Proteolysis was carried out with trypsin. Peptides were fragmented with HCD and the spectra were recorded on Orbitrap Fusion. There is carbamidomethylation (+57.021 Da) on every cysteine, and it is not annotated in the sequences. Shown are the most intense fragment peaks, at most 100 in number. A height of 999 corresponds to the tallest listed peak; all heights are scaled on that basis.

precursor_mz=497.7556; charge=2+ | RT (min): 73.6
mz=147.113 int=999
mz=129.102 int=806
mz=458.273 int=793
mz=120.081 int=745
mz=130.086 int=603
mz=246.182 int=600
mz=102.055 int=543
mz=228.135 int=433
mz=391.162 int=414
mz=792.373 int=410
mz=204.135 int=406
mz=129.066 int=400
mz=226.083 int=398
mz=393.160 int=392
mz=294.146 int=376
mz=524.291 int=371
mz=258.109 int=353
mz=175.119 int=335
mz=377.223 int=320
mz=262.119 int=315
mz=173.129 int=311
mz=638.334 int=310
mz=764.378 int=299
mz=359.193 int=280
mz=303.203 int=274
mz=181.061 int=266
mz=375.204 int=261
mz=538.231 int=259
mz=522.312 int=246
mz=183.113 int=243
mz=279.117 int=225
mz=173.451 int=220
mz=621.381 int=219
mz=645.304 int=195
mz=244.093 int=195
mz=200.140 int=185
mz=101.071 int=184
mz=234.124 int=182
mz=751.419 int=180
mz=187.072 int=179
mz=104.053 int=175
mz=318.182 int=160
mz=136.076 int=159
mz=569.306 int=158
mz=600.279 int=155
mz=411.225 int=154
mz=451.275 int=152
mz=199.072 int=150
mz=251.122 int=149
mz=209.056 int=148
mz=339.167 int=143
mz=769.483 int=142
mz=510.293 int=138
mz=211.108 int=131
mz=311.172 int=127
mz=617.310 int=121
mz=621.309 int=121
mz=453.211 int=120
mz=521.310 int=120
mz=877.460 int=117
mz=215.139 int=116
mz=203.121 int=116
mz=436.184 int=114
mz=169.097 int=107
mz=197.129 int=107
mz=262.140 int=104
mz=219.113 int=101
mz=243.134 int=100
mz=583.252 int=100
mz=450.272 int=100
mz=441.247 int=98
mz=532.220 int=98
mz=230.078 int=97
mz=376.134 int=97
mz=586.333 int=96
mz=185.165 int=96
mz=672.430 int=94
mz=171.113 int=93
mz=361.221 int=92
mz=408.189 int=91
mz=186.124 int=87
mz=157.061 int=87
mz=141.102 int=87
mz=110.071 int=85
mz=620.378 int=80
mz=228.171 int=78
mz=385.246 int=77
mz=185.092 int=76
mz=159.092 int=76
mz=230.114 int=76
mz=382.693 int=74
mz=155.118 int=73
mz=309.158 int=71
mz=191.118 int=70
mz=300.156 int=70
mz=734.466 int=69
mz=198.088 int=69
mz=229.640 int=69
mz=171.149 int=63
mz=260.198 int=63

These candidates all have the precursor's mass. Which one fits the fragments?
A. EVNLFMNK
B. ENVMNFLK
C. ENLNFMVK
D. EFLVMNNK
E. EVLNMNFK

Answer: C, ENLNFMVK. Counting the matched b and y ions gives 1 for A, 5 for B, 7 for C, 2 for D and 1 for E.

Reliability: 0.99
Peak labels: y1 +K = 147.11; y2 +V = 246.18; y3 +M = 377.22; y4 +F = 524.29; y5 +N = 638.33; y6 +L = 751.42; b2 +EN = 244.09; y1-H2O = 129.10; y1-NH3 = 130.09; y2-H2O = 228.17; y5-NH3 = 621.31; b2-H2O = 226.08; b3-H2O = 339.17; b4-H2O = 453.21; b5-H2O = 600.28; a1 = 102.06; LNF internal = 375.20; NFM internal = 393.16; M immonium = 104.05; F immonium = 120.08